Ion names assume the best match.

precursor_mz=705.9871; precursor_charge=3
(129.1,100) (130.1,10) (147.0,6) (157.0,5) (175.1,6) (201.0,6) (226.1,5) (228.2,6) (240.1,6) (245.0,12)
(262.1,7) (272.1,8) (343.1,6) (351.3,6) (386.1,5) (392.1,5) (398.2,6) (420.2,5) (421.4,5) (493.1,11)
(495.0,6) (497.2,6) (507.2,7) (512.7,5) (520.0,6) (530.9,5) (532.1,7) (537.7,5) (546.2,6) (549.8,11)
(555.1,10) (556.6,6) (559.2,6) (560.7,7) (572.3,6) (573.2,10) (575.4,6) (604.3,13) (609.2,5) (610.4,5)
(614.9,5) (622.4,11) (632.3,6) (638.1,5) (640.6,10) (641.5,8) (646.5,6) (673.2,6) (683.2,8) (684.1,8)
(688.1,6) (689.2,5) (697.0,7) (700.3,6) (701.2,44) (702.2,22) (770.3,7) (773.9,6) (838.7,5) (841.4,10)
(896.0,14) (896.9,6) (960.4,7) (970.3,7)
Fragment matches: 147.0 y1 +K | 262.1 y2 +D | 420.2 y4 +SA | 507.2 y5 +S | 604.3 y6 +P | 701.2 y7 +P | 228.2 b2 +VK | 343.1 b3 +D | 129.1 y1-H2O | 245.0 y2-NH3 | 770.3 y8-H3PO4 | 841.4 y9-H3PO4 | 970.3 y10-H3PO4 | 549.8 y11-H3PO4++ | 773.9 y15-H3PO4++ | 896.0 y17-H3PO4++ | 640.6 y18-H3PO4+++ | 702.2 y7 isotope
Top hit: VKDEFTAEKEAS(ph)PPSSADK (near certain)
Modified residues: phosphorylation on S12 | Elemental formula: C87H139N22O37P | Mass error: -0.7 ppm | Bonds covered: 8 of 18 | Species: Rattus norvegicus | Neutral mass: 2114.939 Da

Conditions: The sample comes from Rattus norvegicus. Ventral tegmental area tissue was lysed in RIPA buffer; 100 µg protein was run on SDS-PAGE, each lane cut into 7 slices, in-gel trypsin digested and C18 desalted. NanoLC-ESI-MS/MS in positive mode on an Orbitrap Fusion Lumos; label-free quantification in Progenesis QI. Sample details: strain: Sprague Dawley; material: ventral tegmental area tissue; extract: RIPA lysate, SDS-PAGE in-gel trypsin digest. Data were collected on Orbitrap Fusion Lumos. Low-resolution MS/MS; allow 0.5 m/z on fragment masses.